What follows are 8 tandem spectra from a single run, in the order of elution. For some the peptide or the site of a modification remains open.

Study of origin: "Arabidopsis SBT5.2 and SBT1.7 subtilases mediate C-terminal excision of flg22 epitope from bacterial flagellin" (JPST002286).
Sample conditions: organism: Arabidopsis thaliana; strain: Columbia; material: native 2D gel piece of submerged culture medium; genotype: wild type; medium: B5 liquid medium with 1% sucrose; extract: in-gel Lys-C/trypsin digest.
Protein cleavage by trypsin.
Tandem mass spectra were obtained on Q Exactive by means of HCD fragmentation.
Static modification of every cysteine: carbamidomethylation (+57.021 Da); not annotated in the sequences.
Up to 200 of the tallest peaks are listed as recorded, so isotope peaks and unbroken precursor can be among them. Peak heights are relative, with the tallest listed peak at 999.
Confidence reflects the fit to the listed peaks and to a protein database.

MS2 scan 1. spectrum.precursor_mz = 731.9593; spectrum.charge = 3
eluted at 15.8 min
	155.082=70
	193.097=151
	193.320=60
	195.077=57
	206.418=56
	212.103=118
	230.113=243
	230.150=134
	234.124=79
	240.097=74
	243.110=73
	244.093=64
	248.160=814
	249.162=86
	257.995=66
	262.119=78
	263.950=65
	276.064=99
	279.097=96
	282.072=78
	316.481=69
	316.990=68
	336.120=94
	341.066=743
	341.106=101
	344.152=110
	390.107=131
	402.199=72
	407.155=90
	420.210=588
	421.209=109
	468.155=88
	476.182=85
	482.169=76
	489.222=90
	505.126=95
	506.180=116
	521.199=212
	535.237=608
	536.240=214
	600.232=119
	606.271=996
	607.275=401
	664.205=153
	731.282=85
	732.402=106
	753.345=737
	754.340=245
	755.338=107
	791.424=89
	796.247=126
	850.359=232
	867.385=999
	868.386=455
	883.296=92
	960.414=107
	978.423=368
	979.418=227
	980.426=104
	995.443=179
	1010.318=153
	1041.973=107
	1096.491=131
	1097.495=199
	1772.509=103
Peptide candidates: {"AGYDNCDSSGATQNFADGDTK": "confident, 99%"}
Formula: C87H128N26O39S; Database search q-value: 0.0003; Measured neutral mass: 2192.856 Da
Peak identities: int. TQ-H2O 212.103 | int. TQ 230.113 | y2-H2O+ 230.150 | int. NF-CO 234.124 | int. QN 243.110 | int. ADG 244.093 | y2+ 248.160 | y2+ 13C 249.162 | int. NF 262.119 | int. CD 276.064 | int. YD 279.097 | int. GYD 336.120 | int. DNC 390.107 | y4-H2O+ 402.199 | b4+ 407.155 | y4+ 420.210 | y4+ 13C 421.209 | y9-H2O++ 489.222 | b5+ 521.199 | y5+ 535.237 | y5+ 13C 536.240 | y6+ 606.271 | y6+ 13C 607.275 | b6-NH3+ 664.205 | y7+ 753.345 | b7+ 796.247 | y8-NH3+ 850.359 | y8+ 867.385 | y8+ 13C 868.386 | b8+ 883.296 | y9-NH3+ 978.423 | y9-NH3+ 13C 979.418 | y9-NH3+ 13C2 980.426 | y9+ 995.443 | b10-NH3+ 1010.318 | y10+ 1096.491

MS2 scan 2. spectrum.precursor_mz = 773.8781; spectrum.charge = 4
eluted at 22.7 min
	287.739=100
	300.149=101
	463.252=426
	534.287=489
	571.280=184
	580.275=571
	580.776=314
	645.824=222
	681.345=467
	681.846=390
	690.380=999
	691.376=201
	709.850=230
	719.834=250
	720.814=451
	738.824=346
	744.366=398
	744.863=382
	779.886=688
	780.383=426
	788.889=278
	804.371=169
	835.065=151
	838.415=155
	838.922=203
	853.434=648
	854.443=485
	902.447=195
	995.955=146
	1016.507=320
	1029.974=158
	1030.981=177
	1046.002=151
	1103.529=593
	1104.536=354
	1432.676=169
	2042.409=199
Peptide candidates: {"DVIGHGSHVSSTIAGSAVENASYYGVASGTAK": "fairly confident, 90%"}
Formula: C132H206N38O48; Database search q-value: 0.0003; Measured neutral mass: 3091.483 Da
Peak identities: y5+ 463.252 | y6+ 534.287 | b12-H2O++ 580.275 | b12-H2O++ 13C 580.776 | b13++ 645.824 | b14++ 681.345 | b14++ 13C 681.846 | y8+ 690.380 | b15++ 709.850 | b16-H2O++ 744.366 | b16-H2O++ 13C 744.863 | b17-H2O++ 779.886 | b17-H2O++ 13C 780.383 | b17++ 788.889 | b18++ 838.415 | b18++ 13C 838.922 | y9+ 853.434 | y9+ 13C 854.443 | b9+ 902.447 | y10+ 1016.507 | b22-H2O++ 1029.974 | y11+ 1103.529 | y11+ 13C 1104.536

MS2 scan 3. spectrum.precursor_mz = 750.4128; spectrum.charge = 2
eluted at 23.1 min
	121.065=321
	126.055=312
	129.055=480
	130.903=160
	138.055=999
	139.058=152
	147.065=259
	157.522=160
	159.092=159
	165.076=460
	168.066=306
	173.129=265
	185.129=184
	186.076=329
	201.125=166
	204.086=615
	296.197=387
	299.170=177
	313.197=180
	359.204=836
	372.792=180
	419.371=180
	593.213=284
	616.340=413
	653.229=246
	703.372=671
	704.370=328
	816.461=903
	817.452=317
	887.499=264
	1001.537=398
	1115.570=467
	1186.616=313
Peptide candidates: {"LSLANNALSGSIPSR": "confident, 99%"}
Formula: C63H110N20O22; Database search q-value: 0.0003; Measured neutral mass: 1498.811 Da
Peak identities: a2+ 173.129 | int. LA 185.129 | b2+ 201.125 | b3-H2O+ 296.197 | int. LAN 299.170 | y3+ 359.204 | y6+ 616.340 | y7+ 703.372 | y7+ 13C 704.370 | y8+ 816.461 | y9+ 887.499 | y10+ 1001.537 | y11+ 1115.570 | y12+ 1186.616

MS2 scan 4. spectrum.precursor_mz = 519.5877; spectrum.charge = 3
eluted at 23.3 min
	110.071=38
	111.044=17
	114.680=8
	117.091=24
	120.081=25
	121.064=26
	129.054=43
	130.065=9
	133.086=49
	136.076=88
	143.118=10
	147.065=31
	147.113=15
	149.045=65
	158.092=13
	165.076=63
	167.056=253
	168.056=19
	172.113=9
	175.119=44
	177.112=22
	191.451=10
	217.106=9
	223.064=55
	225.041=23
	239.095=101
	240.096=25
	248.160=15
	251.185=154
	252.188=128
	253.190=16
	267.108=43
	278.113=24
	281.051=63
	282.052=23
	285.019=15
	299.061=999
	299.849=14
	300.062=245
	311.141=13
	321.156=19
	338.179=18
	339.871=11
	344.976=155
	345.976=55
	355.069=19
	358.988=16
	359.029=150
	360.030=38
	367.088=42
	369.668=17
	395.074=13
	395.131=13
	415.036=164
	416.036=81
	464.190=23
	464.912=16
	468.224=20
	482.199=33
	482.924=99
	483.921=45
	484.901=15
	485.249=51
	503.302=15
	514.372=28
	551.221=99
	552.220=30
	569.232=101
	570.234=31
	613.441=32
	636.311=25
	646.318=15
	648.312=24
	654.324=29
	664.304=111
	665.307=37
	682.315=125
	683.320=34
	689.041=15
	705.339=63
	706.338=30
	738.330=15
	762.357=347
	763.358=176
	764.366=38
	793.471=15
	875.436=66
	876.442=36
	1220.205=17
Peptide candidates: {"HEGSASIIGGYFYR": "confident, 99%"}
Formula: C71H101N19O21; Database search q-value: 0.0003; Measured neutral mass: 1555.741 Da
Peak identities: H immonium 110.071 | F immonium 120.081 | Y immonium 136.076 | y1-NH3+ 158.092 | y1+ 175.119 | b2+ 267.108 | int. GGY 278.113 | y2-NH3+ 321.156 | y2+ 338.179 | b5-H2O+ 464.190 | y3-NH3+ 468.224 | b5+ 482.199 | y3+ 485.249 | b6-H2O+ 551.221 | b6-H2O+ 13C 552.220 | b6+ 569.232 | b6+ 13C 570.234 | y4+ 648.312 | a7+ 654.324 | b7-H2O+ 664.304 | b7-H2O+ 13C 665.307 | b7+ 682.315 | b7+ 13C 683.320 | y5+ 705.339 | y5+ 13C 706.338 | y6+ 762.357 | y6+ 13C 763.358 | y6+ 13C2 764.366 | y7+ 875.436 | y7+ 13C 876.442

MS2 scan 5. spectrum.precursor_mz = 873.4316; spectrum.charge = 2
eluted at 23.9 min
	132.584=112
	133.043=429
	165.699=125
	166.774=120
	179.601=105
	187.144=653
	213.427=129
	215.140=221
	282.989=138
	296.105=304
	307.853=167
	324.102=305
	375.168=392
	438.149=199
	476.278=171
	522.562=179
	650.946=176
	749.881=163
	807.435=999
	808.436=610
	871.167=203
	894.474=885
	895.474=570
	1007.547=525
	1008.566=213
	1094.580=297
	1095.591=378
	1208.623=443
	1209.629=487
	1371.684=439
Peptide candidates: {"TICYNSLSPYASTIR": "confident, 99%"}
Formula: C76H120N20O25S; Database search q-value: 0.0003; Measured neutral mass: 1744.849 Da
Peak identities: C(cam) immonium 133.043 | a2+ 187.144 | b2+ 215.140 | int. CY-CO 296.105 | int. CY 324.102 | b3+ 375.168 | y4+ 476.278 | y7+ 807.435 | y7+ 13C 808.436 | y9+ 1007.547 | y10+ 1094.580 | y10+ 13C 1095.591 | y11+ 1208.623 | y11+ 13C 1209.629 | y12+ 1371.684

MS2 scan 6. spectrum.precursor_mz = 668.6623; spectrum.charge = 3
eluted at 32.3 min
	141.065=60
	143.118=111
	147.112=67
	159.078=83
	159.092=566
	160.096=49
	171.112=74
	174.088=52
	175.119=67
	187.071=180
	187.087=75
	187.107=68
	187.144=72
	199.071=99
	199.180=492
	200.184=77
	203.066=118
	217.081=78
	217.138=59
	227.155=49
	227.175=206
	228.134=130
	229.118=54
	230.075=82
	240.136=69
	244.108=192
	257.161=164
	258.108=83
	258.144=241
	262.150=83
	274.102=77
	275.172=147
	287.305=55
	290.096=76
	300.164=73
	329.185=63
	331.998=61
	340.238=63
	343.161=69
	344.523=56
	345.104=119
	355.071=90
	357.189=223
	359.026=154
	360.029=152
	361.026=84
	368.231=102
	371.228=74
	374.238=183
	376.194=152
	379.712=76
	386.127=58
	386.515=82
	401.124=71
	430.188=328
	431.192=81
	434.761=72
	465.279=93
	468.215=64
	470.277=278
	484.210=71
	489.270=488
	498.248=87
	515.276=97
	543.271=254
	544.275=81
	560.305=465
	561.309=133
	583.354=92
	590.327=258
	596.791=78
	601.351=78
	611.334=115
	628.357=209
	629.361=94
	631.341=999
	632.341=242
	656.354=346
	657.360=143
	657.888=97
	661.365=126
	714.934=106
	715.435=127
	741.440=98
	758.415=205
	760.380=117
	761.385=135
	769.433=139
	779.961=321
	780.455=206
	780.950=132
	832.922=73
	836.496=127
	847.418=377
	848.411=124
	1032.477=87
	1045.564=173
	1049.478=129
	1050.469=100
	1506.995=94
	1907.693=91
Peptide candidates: {"ILWGWIGESDSEAADVQK": "confident, 99%"}
Formula: C90H134N22O30; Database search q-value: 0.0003; Measured neutral mass: 2002.965 Da
Peak identities: int. IG-CO 143.118 | y1+ 147.112 | int. GE-CO 159.078 | W immonium 159.092 | W immonium 13C 160.096 | int. IG 171.112 | int. GE 187.071 | int. ES-H2O 199.071 | a2+ 199.180 | a2+ 13C 200.184 | int. SD 203.066 | int. ES 217.081 | b2+ 227.175 | int. VQ 228.134 | int. WG 244.108 | y2-H2O+ 257.161 | int. AAD 258.108 | y2-NH3+ 258.144 | int. GES 274.102 | y2+ 275.172 | int. SDS 290.096 | int. DVQ 343.161 | y3+ 374.238 | int. WGW 430.188 | int. WGW 13C 431.192 | b4+ 470.277 | y4+ 489.270 | y5-NH3+ 543.271 | y5-NH3+ 13C 544.275 | y5+ 560.305 | y5+ 13C 561.309 | a5+ 628.357 | a5+ 13C 629.361 | y6+ 631.341 | y6+ 13C 632.341 | b5+ 656.354 | b5+ 13C 657.360 | y7+ 760.380 | b6+ 769.433 | y8+ 847.418 | y10+ 1049.478

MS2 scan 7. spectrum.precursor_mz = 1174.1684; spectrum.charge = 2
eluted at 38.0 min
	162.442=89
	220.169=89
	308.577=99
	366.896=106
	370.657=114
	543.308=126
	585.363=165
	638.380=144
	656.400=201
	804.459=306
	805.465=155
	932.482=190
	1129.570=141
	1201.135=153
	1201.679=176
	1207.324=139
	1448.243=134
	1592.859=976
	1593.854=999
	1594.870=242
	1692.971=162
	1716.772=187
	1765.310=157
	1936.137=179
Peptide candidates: {"VAASTLLVPSGSTFLVGPVSFLGK": "tentative, 60%"}
Measured neutral mass: 2346.322 Da
Peak identities: b6+ 543.308 | b7-H2O+ 638.380 | b7+ 656.400 | y8+ 804.459 | y8+ 13C 805.465 | y16+ 1592.859 | y16+ 13C 1593.854 | y16+ 13C2 1594.870

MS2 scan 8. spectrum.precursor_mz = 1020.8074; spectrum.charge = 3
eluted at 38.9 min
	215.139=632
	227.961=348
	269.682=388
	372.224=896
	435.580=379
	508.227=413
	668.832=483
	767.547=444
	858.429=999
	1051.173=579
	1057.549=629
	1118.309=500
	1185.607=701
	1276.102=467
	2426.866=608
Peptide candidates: {"EIAAFFAHVAQETGFM(ox)CYIEEIDGPAK": "tentative, 60%"}
Measured neutral mass: 3059.400 Da
Peak identities: a2+ 215.139 | y4+ 372.224 | y8+ 858.429 | b10+ 1057.549 | b11+ 1185.607